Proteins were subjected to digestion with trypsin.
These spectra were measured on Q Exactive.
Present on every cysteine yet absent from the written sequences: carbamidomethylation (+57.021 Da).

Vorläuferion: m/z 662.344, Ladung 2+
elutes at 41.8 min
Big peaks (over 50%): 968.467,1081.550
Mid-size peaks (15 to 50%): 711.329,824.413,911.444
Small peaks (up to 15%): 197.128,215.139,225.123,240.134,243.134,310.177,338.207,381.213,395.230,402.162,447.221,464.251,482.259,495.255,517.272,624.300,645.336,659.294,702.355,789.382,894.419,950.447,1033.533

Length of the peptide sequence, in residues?
Length: 12 residues.

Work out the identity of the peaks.
968.467 -> y(9), 1081.550 -> y(10), 711.329 -> y(6), 911.444 -> y(8), 824.413 -> y(7), 215.139 -> a(2), 243.134 -> b(2), 624.300 -> y(5), 495.255 -> y(4), 338.207 -> b(3)-H2O, 310.177 -> y(2), 225.123 -> b(2)-H2O, 447.221 -> y(8)-H2O^2, 402.162 -> SENA internal, 482.259 -> b(5)-H2O, 381.213 -> y(3), 395.230 -> b(4)-H2O, 894.419 -> y(8)-NH3

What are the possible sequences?
ELLGSLSENAYK, 99%

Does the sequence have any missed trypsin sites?
No, none.

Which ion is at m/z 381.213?
m/z 381.213 corresponds to y(3), i.e. the last 3 residues (AYK), charge 1+.

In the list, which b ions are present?
b2.